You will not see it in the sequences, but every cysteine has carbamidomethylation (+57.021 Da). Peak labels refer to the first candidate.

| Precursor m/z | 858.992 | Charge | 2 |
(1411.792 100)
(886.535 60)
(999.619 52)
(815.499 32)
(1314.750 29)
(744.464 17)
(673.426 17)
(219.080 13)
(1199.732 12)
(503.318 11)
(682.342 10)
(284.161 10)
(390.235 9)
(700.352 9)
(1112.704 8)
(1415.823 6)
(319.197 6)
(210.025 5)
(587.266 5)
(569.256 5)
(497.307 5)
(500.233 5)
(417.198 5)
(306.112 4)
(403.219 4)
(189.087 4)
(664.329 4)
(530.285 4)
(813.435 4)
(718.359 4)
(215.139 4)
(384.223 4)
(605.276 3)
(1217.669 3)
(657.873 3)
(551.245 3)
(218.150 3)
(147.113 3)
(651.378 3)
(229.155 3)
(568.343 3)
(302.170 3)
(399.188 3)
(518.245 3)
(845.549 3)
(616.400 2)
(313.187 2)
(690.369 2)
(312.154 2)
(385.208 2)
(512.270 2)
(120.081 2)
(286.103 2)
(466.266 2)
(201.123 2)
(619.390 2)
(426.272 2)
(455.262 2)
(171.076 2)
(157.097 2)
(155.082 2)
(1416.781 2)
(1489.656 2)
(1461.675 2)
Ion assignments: 147.113 [y1 +K]; 218.150 [y2 +A]; 319.197 [y3 +T]; 390.235 [y4 +A]; 503.318 [y5 +I]; 616.400 [y6 +I]; 673.426 [y7 +G]; 744.464 [y8 +A]; 815.499 [y9 +A]; 886.535 [y10 +A]; 999.619 [y11 +I]; 1112.704 [y12 +L]; 1199.732 [y13 +S]; 1314.750 [y14 +D]; 1415.823 [y15 +T]; 189.087 [b2 +ST]; 302.170 [b3 +L]; 403.219 [b4 +T]; 518.245 [b5 +D]; 605.276 [b6 +S]; 718.359 [b7 +L]; 201.123 [y2-NH3]; 171.076 [b2-H2O]; 284.161 [b3-H2O]; 385.208 [b4-H2O]; 500.233 [b5-H2O]; 587.266 [b6-H2O]; 700.352 [b7-H2O]; 813.435 [b8-H2O]; 690.369 [a7]; 215.139 [TL internal]; 313.187 [AAGI internal]; 417.198 [LTDS internal]
Assignment: STLTDSLIAAAGIIATAK [firm, 99%]
PTMs: none
Formula: C75H133N19O26
Calculated mass: 1715.9669 Da
Intensity explained: 62%
Cleavages seen: 16 of 17
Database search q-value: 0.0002
From protein: Eukaryotic translation elongation factor 2, putative (ACA1_220140, L8GT20)
Species: Acanthamoeba castellanii
Order taken from the database: S1-T2

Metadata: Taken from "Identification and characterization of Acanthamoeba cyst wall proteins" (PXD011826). The material is from Acanthamoeba castellanii str. Neff. Sample conditions: strain: Neff; material: purified mature cyst walls. The proteins were cleaved with trypsin.